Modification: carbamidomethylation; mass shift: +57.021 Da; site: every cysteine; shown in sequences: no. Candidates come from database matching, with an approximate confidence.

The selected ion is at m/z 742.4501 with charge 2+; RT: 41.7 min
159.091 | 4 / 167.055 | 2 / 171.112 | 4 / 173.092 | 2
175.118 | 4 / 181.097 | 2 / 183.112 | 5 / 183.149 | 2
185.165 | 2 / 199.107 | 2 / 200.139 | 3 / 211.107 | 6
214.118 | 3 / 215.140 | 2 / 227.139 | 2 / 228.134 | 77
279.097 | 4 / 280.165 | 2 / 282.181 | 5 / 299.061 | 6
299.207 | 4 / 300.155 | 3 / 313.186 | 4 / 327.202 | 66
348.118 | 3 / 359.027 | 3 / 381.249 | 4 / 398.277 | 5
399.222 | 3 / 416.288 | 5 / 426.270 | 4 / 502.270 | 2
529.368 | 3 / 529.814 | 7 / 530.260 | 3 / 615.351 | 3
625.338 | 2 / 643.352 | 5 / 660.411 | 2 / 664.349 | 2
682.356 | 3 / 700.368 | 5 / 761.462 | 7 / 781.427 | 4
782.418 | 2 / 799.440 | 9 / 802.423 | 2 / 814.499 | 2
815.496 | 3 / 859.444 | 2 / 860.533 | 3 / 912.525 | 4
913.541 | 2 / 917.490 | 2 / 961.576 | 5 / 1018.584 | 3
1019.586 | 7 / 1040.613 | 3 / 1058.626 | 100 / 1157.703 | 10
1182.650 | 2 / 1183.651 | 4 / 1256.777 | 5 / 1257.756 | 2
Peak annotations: internal LG 171.112, internal PT-H2O 181.097, internal PT 199.107, a2 200.139, b2-NH3 211.107, internal NV 214.118, b2 228.134, a3 299.207, internal NVV 313.186, b3 327.202, y4-H2O 398.277, internal PTVT 399.222, y4 416.288, b4 426.270, y5 529.368, y10++ 529.814, internal PTVTM 530.260, internal PTVTML 643.352, y6 660.411, y7 761.462, y8 860.533, y9 961.576, y10-H2O 1040.613, y10 1058.626, y11 1157.703, y12 1256.777
First choice: LNVVPTVTMLGVIK
Match confidence: 99%
Molecular formula: C68H122N16O18S | Precursor error: +0.9 ppm | Share of listed intensity explained: 73% | Bonds covered: 9 of 13 | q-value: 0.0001 | Observed mass: 1482.886 Da

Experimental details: The sample under study is from Nicotiana benthamiana. Sample conditions: material: leaf; treatment: biotin labelling; extract: streptavidin enrichment of biotinylated proteins. Proteins were proteolysed with trypsin. MS instrument: Q Exactive | fragmentation: HCD.